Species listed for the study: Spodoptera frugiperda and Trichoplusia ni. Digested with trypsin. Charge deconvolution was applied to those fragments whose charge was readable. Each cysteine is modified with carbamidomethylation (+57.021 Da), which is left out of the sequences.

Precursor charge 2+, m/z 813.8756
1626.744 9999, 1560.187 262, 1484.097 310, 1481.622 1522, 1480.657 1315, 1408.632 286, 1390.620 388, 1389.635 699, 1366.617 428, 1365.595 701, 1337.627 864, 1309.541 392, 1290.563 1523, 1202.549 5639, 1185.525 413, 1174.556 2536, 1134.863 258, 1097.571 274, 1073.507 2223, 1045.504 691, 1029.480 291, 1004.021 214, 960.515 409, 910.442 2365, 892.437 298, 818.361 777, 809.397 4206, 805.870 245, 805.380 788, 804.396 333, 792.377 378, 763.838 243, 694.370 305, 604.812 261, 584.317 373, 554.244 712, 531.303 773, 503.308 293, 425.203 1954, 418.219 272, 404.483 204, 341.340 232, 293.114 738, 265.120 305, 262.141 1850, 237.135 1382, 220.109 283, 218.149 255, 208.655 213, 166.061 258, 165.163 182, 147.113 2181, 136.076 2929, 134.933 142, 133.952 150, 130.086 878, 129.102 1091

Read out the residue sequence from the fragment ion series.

A neutral mass of 1625.737 Da follows from the precursor at m/z 813.8756 with charge 2+.

Stepping through the y ions from the C-terminus, beginning from water plus a proton (19.018):
y1 147.113: +128.095 = K
y2 262.141: +115.028 = D
y3 425.203: +163.062 = Y
y4 554.244: +129.041 = E
y6 818.361: +264.117 = a gap (could be T + Y, in either order)
MH+ exceeds the last y ion by 808.38, corresponding to an unread stretch

b series, read from the N-terminus, starting from a proton (1.007):
b? 418.219: +417.212 = an unread stretch
b? 531.303: +113.084 = L/I
b? 694.370: +163.067 = Y
b? 809.397: +115.027 = D
b? 910.442: +101.045 = T
b? 1073.507: +163.065 = Y
b? 1202.549: +129.042 = E
b? 1365.595: +163.046 = Y
Going from the last b ion to the whole peptide (MH+ minus water): 243.14 = a gap (could be D + K, or R + S, in either order)

So far the sequence reads [gap 417.212]LYDTYEYDK, with masses in place of the unread parts. Any L could be I.

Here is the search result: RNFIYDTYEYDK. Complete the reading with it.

The gap of 417.212 is RNF, calculated 417.212.
Its calculated mass is 1625.736 Da, and the precursor gives 1625.737.

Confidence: high
Ions assigned:
129.102 y1-H2O
130.086 y1-NH3
136.076 Y immonium
147.113 y1
262.141 y2
265.120 int. TY
293.114 int. YE
418.219 b3
425.203 y3
503.308 a4
531.303 b4
554.244 y4
694.370 b5
792.377 b6-NH3
809.397 b6
818.361 y6
892.437 b7-H2O
910.442 b7
1073.507 b8
1174.556 a9
1185.525 b9-NH3
1202.549 b9
1337.627 a10
1365.595 b10
1480.657 b11
1626.744 p